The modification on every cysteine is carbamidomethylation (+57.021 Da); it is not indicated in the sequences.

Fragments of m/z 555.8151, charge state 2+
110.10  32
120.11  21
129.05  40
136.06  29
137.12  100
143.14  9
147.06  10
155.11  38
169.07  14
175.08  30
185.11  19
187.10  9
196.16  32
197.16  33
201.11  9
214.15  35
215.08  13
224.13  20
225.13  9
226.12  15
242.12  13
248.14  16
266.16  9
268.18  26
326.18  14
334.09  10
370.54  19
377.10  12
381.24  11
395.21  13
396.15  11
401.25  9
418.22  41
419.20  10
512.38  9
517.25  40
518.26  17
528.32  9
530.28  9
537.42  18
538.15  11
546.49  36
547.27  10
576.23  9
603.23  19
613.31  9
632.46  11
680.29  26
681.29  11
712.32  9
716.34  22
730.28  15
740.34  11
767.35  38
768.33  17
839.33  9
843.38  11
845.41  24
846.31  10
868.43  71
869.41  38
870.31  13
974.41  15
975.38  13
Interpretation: unknown
Neutral mass: 1109.616 Da

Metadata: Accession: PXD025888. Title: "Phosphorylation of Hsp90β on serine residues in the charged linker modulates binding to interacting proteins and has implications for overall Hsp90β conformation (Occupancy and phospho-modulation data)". Organism(s): Homo sapiens. Analysis was carried out on Orbitrap Fusion. Expect fragment mass errors of up to 0.5 m/z.